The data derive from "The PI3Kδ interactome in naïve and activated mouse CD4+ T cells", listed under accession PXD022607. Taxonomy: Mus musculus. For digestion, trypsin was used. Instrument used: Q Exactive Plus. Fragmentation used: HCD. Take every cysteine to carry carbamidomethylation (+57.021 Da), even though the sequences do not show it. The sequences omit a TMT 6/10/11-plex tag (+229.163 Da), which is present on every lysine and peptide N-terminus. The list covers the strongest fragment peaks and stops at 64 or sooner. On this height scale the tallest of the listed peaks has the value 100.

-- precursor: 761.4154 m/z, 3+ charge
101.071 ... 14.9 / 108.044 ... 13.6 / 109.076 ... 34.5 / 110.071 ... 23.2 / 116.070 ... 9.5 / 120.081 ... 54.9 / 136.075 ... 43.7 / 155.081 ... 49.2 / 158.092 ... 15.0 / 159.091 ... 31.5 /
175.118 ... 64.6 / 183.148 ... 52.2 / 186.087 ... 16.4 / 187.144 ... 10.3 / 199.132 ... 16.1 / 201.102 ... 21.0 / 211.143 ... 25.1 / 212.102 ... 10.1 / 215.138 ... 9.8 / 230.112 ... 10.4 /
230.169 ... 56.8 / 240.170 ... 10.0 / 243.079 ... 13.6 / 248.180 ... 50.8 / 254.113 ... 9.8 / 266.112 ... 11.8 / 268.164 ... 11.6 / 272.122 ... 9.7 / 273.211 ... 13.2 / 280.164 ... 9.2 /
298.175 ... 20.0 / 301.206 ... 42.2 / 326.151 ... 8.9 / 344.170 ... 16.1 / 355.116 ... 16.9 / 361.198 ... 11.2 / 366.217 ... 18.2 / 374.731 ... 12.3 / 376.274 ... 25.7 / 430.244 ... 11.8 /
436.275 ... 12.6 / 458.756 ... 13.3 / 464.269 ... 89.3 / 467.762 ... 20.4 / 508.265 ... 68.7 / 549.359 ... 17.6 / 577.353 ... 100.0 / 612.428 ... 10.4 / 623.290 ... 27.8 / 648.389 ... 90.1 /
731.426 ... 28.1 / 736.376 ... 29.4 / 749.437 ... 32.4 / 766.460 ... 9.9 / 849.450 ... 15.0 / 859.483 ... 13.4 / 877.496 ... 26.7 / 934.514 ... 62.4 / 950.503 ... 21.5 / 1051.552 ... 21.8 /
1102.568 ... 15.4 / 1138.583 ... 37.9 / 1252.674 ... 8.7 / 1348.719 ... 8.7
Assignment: AYIATQGPLSTTLLDFWR (0.99)
Modifications: only the fixed ones; Calculated monoisotopic mass: 2281.2310 Da; Precursor mass error: -2.9 ppm; Bonds covered: 15 of 17; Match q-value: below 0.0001; Species: Mus musculus; Neutral mass: 2281.224 Da; Residues whose order the peaks leave open: P8-L9, T12-L13
Explained peaks: y1+ = 175.12 | y2+ = 361.20 | y3+ = 508.27 | y4+ = 623.29 | y5+ = 736.38 | y7+ = 950.50 | y8+ = 1051.55 | y9+ = 1138.58 | y11+ = 1348.72 | b1+ = 301.21 | b2+ = 464.27 | b3+ = 577.35 | b4+ = 648.39 | b5+ = 749.44 | b6+ = 877.50 | b7+ = 934.51 | y1-NH3+ = 158.09 | y2-NH3+ = 344.17 | b5-H2O+ = 731.43 | b6-H2O+ = 859.48 | a1+ = 273.21 | a2+ = 436.28 | a3+ = 549.36 | GP internal = 155.08 | PL-CO internal = 183.15 | QG internal = 186.09 | TL-CO internal = 187.14 | PL internal = 211.14 | TQ-H2O internal = 212.10 | TL internal = 215.14 | TQ internal = 230.11 | GPL internal = 268.16 | PLS-H2O internal = 280.16 | PLS internal = 298.18 | imm(Q) = 101.07 | imm(F) = 120.08 | imm(Y) = 136.08 | imm(W) = 159.09 | whole tag = 230.17